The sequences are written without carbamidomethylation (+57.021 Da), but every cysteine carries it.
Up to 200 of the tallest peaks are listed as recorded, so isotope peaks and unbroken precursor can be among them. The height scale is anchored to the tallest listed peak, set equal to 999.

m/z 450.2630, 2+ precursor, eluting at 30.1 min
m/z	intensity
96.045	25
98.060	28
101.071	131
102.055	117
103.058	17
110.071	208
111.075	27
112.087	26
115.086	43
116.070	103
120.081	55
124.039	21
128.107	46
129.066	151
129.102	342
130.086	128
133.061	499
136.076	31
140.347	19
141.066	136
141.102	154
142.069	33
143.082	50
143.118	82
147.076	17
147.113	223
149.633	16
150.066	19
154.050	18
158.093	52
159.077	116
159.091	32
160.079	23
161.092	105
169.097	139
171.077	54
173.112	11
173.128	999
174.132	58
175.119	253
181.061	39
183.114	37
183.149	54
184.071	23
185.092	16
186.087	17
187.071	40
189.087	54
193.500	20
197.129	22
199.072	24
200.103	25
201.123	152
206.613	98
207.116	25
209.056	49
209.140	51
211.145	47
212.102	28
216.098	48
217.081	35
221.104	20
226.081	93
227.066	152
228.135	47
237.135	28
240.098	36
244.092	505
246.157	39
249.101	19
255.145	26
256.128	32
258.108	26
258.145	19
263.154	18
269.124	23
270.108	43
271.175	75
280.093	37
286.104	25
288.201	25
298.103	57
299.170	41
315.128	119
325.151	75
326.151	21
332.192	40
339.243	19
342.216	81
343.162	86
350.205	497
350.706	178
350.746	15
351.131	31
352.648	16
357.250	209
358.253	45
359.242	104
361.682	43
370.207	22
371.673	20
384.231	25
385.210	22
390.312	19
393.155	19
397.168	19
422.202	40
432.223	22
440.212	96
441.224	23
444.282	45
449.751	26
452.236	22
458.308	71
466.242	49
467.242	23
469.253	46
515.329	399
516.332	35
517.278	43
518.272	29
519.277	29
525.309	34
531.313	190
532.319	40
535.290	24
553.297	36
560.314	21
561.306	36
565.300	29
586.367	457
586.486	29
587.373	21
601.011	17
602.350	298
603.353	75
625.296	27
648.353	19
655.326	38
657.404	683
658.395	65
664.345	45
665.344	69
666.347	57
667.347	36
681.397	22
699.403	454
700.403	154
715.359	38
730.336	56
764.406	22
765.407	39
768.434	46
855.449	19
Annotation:
y1 +K	147.113
y3 +PI	357.250
y4 +S	444.282
y5 +S	531.313
y6 +A	602.350
y7 +P	699.403
y7²⁺	350.205
b2 +TV	201.123
y1-H2O	129.102
y1-NH3	130.086
y7-H2O	681.397
b2-H2O	183.114
a2	173.128
internal PAS	256.128
internal PASS	343.162
internal SSPI	385.210
internal PASSP	440.212
internal PASSPI	553.297
a2 13C	174.132
y7²⁺ 13C	350.706
y3 13C	358.253
y5 13C	532.319
y6 13C	603.353
y7 13C	700.403
Candidate peptides:
#1 TVPASSPIK (0.99)
Modifications: none
Molecular formula: C40H70N10O13
Calculated mass: 898.5124 Da
Precursor error: -1.0 ppm
Protein's organism: Cupriavidus metallidurans

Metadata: The material is from Cupriavidus metallidurans CH34. Sample conditions: medium: Tris-buffered mineral salt medium with sodium gluconate. The digest was prepared with trypsin. Run on Orbitrap Exploris 480, fragmented with HCD.